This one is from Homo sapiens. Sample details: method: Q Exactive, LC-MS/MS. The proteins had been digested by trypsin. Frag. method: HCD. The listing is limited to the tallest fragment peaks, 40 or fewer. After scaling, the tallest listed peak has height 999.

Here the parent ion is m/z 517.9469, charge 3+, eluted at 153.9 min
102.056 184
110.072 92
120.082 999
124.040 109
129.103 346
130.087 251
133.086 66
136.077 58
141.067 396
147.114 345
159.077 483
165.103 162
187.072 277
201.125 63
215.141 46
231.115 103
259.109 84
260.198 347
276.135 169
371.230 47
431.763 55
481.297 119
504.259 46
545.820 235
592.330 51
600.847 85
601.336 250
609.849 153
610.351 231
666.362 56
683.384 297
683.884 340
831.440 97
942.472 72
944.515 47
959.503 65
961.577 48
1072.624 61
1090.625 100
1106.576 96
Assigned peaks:
147.114 y1
260.198 y2
431.763 y7++
481.297 y8++
1090.625 y9
545.820 y9++
609.849 y10++
683.384 y11++
187.072 b2
129.103 y1-H2O
130.087 y1-NH3
371.230 y3-H2O
1072.624 y9-H2O
600.847 y10-H2O++
601.336 y10-NH3++
159.077 a2
276.135 internal-FQ
504.259 internal-RAFE
102.056 imm(E)
120.082 imm(F)
683.884 y11++ isotope
Matches:
- GEFQEVVRAFELK - near certain
Modified residues: none | From protein: Transducin beta-like protein 2 (TBL2, Q9Y4P3) | Protein positions: 264-276 | Taxon: Homo sapiens | Order taken from the database: G1-E2, V7-E11